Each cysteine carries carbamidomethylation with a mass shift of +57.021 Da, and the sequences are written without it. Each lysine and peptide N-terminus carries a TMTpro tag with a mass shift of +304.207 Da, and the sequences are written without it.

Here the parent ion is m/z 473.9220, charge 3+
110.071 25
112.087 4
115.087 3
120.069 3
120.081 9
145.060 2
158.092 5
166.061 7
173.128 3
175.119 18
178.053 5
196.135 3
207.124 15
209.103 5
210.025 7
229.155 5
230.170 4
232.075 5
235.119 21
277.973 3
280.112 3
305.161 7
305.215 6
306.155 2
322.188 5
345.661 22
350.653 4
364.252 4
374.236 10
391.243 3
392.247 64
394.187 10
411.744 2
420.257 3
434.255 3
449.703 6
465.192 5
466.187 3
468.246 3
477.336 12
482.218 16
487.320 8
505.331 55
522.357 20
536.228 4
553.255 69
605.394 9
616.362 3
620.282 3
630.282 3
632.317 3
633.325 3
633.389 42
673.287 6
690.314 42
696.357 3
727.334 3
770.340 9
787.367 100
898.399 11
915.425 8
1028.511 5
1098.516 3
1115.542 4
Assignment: SLQPHACFR, secure, 99%
Formula: C56[13C]7H99N17[15N]2O16S
Intensity explained: 85%
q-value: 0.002
From protein: Cytoplasmic dynein 1 heavy chain 1 (Dync1h1, Q9JHU4)
Protein positions: 4113-4121
Measured neutral mass: 1418.744 Da
Termini: one end was not made by the enzyme
Residues the ladder does not order: none
Identified fragments: 110.071 is H immonium, 112.087 is R-NH3 immonium, 120.081 is F immonium, 158.092 is y1-NH3, 175.119 is y1, 207.124 is int. PH-CO, 209.103 is int. HA, 232.075 is int. AC, 235.119 is int. PH, 305.161 is y2-NH3, 305.215 is cleaved tag, 306.155 is int. PHA, 322.188 is y2, 345.661 is y5^2+, 364.252 is a1, 392.247 is b1, 394.187 is y6^2+, 434.255 is b5^2+, 449.703 is y7-NH3^2+, 465.192 is y3-NH3, 466.187 is int. PHAC, 468.246 is precursor-NH3^3+, 477.336 is a2, 482.218 is y3, 487.320 is b2-H2O, 505.331 is b2, 536.228 is y4-NH3, 553.255 is y4, 605.394 is a3, 616.362 is b3-NH3, 633.389 is b3, 673.287 is y5-NH3, 690.314 is y5, 770.340 is y6-NH3, 787.367 is y6, 898.399 is y7-NH3, 915.425 is y7, 1028.511 is y8

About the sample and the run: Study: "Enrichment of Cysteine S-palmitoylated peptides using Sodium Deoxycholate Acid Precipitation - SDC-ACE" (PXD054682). Species listed for the study: Acyrthosiphon pisum and Mus musculus. Proteins were proteolysed with trypsin. Fragmentation technique: HCD.